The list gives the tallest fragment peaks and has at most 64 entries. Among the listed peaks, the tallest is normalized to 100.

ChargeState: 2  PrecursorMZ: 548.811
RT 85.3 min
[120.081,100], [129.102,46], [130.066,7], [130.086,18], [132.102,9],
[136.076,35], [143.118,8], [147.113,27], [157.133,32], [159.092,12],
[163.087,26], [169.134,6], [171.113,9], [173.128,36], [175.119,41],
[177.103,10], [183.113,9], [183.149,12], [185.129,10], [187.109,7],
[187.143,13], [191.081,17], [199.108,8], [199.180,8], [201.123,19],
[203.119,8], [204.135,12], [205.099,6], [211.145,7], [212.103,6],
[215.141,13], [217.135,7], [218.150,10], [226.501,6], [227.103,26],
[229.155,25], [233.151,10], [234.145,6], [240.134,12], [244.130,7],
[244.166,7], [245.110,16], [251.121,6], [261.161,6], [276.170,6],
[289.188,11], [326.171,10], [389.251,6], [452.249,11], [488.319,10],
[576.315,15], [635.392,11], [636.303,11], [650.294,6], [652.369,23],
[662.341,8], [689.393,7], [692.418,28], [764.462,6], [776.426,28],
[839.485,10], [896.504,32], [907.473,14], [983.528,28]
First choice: LSGFGFVTLR 99%
Modified residues: none; Calculated mass: 1095.6077 Da; Explained intensity: 34%; Bonds covered: 8 of 9; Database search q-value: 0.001; Measured neutral mass: 1095.607 Da; Order taken from the database: T8-L9
Identified fragments:
mz,ion
175.119,y1
389.251,y3
488.319,y4
635.392,y5
692.418,y6
839.485,y7
896.504,y8
983.528,y9
201.123,b2
183.113,b2-H2O
240.134,b3-H2O
173.128,a2
120.081,immonium F

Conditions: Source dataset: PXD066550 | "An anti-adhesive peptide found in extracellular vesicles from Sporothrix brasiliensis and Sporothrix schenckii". The biological material was derived from Sporothrix sp. Protease used: trypsin. Instrument used: Orbitrap Exploris 480. Fragmentation used: HCD.